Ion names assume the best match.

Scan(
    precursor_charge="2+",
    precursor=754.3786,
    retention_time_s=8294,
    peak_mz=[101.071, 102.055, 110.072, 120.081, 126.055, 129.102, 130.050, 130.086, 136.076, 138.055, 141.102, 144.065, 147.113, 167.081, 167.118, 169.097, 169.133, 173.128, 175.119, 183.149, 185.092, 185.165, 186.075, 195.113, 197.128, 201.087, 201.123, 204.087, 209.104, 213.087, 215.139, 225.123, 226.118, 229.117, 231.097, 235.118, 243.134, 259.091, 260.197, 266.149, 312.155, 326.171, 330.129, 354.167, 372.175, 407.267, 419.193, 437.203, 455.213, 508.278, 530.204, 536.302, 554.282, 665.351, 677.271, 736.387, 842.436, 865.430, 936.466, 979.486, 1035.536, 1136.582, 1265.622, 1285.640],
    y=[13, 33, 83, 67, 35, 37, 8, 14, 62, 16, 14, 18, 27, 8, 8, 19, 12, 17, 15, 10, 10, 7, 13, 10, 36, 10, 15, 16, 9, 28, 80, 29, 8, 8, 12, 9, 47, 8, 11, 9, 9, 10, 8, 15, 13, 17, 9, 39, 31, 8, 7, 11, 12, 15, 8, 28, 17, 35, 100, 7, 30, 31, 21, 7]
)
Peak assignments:
  102.055 a1
  120.081 immonium F
  129.102 y1-H2O
  130.086 y1-NH3
  147.113 y1
  173.128 int TV-CO
  201.087 int AE
  201.123 int TV
  213.087 int ET-H2O
  215.139 a2
  225.123 b2-H2O
  231.097 int ET
  243.134 b2
  259.091 int EE
  260.197 y2
  330.129 int EAE
  354.167 b3-H2O
  372.175 b3
  407.267 y3
  455.213 b4-H2O
  536.302 y4
  554.282 b5-H2O
  665.351 y5
  736.387 y6
  865.430 y7
  936.466 y8
  1035.536 y9
  1136.582 y10
  1265.622 y11
Putative peptide: ELETVAEAEEFLK
Reliability: 99%
Mods: none; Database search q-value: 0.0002; Protein match: Protein disulfide-isomerase (5565441, Q1HR78); Location: 141-153; Organism: Aedes aegypti; Observed mass: 1506.743 Da; Order taken from the database: E1-L2

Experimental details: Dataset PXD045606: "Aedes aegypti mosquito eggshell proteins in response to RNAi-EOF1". The sample material stems from Aedes aegypti aegypti. Digested with trypsin. Data acquired on Q Exactive Plus.